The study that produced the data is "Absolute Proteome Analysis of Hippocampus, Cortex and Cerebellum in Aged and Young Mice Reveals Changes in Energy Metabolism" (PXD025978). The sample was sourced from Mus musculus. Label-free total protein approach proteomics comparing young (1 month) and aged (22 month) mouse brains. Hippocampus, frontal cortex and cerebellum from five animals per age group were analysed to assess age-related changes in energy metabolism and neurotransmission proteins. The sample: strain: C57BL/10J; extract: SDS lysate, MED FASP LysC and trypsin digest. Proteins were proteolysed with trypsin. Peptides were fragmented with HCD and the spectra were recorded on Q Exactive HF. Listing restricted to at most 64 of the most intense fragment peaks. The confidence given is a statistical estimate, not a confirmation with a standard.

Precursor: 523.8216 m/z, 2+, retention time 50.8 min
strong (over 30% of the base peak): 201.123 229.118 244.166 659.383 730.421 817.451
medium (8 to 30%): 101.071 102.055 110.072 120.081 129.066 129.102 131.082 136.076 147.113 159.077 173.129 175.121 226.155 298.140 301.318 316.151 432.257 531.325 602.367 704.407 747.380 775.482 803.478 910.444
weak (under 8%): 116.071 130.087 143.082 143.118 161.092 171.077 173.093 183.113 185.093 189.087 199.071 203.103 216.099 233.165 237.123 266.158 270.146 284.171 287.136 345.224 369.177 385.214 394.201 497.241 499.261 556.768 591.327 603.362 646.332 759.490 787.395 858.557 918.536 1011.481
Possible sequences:
1. STVFRIVPK (high)
Formula: C49H83N13O12
Theoretical neutral mass: 1045.6284 Da
Error: +0.2 ppm
Intensity explained: 21%
Backbone bonds with an ion: 6 of 8
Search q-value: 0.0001
Protein's organism: Mus musculus
Measured neutral mass: 1045.629 Da
Fragment assignments: 147.113 (y1); 244.166 (y2); 759.490 (y6); 858.557 (y7); 189.087 (b2); 591.327 (b5); 704.407 (b6); 803.478 (b7); 129.102 (y1-H2O); 130.087 (y1-NH3); 226.155 (y2-H2O); 171.077 (b2-H2O); 270.146 (b3-H2O); 161.092 (a2); 775.482 (a7); 120.081 (imm(F))
Likely interfering peptide: DLSAGAVSAVR, 2+, precursor 523.29. Ions: 229.118 (b2); 316.151 (b3); 345.224 (y3); 432.257 (y4); 531.325 (y5); 659.383 (y7); 730.421 (y8); 817.451 (y9)